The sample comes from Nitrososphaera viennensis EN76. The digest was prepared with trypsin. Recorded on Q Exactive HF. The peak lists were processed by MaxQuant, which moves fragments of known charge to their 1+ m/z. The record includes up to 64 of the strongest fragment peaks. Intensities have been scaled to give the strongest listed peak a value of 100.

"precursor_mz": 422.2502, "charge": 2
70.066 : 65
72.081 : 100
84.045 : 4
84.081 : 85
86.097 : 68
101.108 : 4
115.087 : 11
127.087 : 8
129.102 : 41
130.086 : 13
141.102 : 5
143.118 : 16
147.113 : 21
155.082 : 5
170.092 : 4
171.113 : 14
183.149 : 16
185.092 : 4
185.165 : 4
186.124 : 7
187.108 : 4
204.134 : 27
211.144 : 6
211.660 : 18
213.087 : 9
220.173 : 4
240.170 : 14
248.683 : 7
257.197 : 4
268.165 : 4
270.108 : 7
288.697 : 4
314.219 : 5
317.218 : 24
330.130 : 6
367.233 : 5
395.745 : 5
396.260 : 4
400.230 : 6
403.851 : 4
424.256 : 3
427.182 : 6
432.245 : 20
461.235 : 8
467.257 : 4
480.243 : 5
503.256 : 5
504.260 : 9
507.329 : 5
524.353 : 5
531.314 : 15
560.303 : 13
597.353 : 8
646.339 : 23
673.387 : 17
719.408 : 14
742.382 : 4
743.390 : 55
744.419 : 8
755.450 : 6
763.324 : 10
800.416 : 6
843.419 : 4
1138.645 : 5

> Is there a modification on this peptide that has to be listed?
No, there is none to report.

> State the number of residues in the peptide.
8 residues long.

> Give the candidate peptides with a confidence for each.
#1 VAIVNAEK - very high, 99%

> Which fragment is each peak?
immonium V at 72.081; immonium K-NH3 at 84.081; immonium L/I at 86.097; y1-H2O at 129.102; y1 at 147.113; y6 at 673.387; a2 at 143.118; b2 at 171.113; y5 at 560.303; y1-NH3 at 130.086; y4 at 461.235; y7 at 744.419; immonium K at 101.108; immonium E-H2O at 84.045

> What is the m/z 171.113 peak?
The ion b2 accounts for m/z 171.113: the first 2 residues (VA), charge 1+.